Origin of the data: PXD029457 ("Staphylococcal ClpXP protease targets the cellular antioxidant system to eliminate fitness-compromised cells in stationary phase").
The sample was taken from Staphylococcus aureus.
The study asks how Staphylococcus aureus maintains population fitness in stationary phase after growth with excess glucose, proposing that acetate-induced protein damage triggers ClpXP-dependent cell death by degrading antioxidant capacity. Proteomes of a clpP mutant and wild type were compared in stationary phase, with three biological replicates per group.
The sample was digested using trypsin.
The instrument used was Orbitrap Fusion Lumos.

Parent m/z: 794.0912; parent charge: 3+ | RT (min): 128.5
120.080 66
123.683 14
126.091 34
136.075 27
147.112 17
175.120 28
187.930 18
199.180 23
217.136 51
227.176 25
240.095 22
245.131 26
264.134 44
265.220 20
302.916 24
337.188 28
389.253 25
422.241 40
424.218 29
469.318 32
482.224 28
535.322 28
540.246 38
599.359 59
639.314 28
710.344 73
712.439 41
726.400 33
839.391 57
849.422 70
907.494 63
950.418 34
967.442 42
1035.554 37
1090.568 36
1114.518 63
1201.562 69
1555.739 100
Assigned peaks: 175.120 [y1], 540.246 [y4], 639.314 [y5], 710.344 [y6], 839.391 [y7], 967.442 [y8], 1114.518 [y9], 1201.562 [y10], 1555.739 [y13], 245.131 [b2], 599.359 [b6], 712.439 [b7], 950.418 [y8-NH3], 217.136 [a2], 199.180 [internal IL-CO], 227.176 [internal IL], 120.080 [Imm-F], 126.091 [Imm-K(ac)-NH3], 136.075 [Imm-Y]
Proposed sequence: MILGLALIPSK[+42.0106]SFQEAVDSYR
Conf.: 0.99
Alternatives: nothing close
Mods: acetylation on K11
Molecular formula: C108H174N26O32S
Monoisotopic mass: 2379.2508 Da
Intensity explained: 59%
Bond coverage: 12 of 20
Stretches of unproven order: M1-I2, L3-A6, P9-K11, D18-Y20